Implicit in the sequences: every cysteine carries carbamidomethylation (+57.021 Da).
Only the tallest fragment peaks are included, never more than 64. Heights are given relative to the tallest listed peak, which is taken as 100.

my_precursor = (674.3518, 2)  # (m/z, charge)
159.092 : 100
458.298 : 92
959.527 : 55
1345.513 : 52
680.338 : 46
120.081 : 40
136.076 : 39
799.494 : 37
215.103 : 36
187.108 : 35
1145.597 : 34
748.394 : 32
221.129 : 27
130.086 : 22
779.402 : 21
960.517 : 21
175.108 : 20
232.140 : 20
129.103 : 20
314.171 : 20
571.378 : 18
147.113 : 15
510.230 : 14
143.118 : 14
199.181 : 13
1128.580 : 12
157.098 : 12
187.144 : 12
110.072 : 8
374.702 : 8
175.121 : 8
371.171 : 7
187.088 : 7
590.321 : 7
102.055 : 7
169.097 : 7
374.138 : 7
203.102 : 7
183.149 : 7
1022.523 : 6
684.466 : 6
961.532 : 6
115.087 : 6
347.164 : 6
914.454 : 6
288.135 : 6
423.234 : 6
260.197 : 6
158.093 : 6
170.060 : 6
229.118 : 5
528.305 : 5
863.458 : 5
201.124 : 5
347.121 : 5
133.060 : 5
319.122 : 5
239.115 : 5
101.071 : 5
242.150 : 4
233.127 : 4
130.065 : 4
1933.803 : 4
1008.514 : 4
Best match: TTWCDLLPTLK
Match confidence: 0.99
Modified residues: only the fixed ones; Chemical formula: C61H98N14O18S; Precursor error: -1.0 ppm; Share of listed intensity explained: 41%; Bond coverage: 8 of 10; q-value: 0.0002; Protein's organism: Trypanosoma brucei; Observed mass: 1346.689 Da
Peak labels:
* 129.103 = y1-18
* 130.086 = y1-17
* 147.113 = y1
* 159.092 = immonium W
* 175.108 = a2
* 203.102 = b2
* 260.197 = y2
* 371.171 = b3-18
* 458.298 = y4
* 571.378 = y5
* 684.466 = y6
* 799.494 = y7
* 959.527 = y8
* 1128.580 = y9-17
* 1145.597 = y9

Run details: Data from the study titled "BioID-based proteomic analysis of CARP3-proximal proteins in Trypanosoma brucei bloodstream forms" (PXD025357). The sample was prepared from Trypanosoma brucei. Sample conditions: material: cells; time: bloodstream form. Protease used: trypsin. For these measurements the instrument was Q Exactive. Fragments with a clear isotope pattern were recalculated as singly charged ions.